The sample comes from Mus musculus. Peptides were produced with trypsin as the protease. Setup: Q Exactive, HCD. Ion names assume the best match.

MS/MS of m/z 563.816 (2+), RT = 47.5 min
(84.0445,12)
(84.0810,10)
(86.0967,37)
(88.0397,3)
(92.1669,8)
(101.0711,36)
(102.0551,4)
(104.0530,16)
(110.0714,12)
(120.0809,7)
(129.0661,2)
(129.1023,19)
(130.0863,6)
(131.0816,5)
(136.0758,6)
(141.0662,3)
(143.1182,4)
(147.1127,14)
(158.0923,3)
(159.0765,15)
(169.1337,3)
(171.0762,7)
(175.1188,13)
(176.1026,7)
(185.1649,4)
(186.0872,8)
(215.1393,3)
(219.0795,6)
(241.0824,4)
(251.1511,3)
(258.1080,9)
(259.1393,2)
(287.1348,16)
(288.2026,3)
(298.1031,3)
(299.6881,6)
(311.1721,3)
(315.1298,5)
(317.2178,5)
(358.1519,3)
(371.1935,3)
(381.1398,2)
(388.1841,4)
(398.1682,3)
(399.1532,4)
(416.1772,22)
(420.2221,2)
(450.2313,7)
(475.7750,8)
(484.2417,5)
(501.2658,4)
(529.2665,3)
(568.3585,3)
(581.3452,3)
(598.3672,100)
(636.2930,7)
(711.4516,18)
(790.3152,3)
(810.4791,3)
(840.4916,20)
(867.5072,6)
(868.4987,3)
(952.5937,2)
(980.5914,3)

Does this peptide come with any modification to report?
No, there is none to report.

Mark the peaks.
immonium E-H2O = 84.0445; immonium L/I = 86.0967; immonium Q = 101.0711; immonium E = 102.0551; a2 = 131.0816; b2-H2O = 141.0662; y1-NH3 = 158.0923; b2 = 159.0765; y1 = 175.1188; internal GQ = 186.0872; internal QE = 258.1080; a3 = 259.1393; b3 = 287.1348; y2 = 288.2026; y5++ = 299.6881; internal PVN = 311.1721; internal GQE = 315.1298; internal QEI = 371.1935; a4 = 388.1841; b4-H2O = 398.1682; b4-NH3 = 399.1532; b4 = 416.1772; y8-H2O++ = 475.7750; a5 = 501.2658; b5 = 529.2665; y5-NH3 = 581.3452; y5 = 598.3672; y6 = 711.4516; y7 = 840.4916

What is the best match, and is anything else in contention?
TGQEIPVNLR
Chance of being right: 0.99
Likely co-fragmented peptide: RVLQALEGLK (2+), giving y1 = 147.1127; y3 = 317.2178; b5 = 568.3585; b7 = 810.4791; b8 = 867.5072; b9 = 980.5914